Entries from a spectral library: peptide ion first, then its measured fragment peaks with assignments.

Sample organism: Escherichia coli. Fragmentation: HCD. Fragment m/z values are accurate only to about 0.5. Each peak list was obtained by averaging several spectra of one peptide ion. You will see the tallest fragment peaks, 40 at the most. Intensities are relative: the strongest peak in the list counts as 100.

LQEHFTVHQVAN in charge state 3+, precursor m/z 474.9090
[204.14, 8.1] [y2]
[242.18, 14.3] [b2]
[266.14, 7.5]
[337.38, 10.9]
[365.04, 9.2]
[374.38, 19.8] [b9+++]
[375.91, 8.2] [y7-H2O++]
[397.99, 7.4]
[431.41, 16.1]
[440.17, 20.1]
[466.43, 9.0]
[482.89, 24.6]
[495.58, 21.1]
[496.70, 49.6] [b8++]
[497.37, 27.2]
[504.42, 14.6]
[505.44, 49.1]
[508.27, 8.0] [b4]
[531.07, 7.0]
[543.25, 6.4]
[545.12, 7.4]
[546.75, 9.5]
[547.38, 9.3]
[552.41, 7.9]
[560.96, 100.0] [b9++]
[561.83, 10.8]
[580.83, 6.5]
[596.47, 13.2]
[610.37, 8.9] [b10++]
[610.99, 9.1]
[638.51, 11.9]
[655.34, 7.0]
[751.40, 6.7] [y7-NH3]
[837.43, 11.9] [b7-H2O]
[838.52, 6.5] [b7-H2O isotope]
[855.46, 22.2] [b7]
[856.43, 9.9] [b7 isotope]
[880.39, 6.7]
[992.47, 22.2] [b8]
[993.52, 14.6] [b8 isotope]
Estimated probability: 99%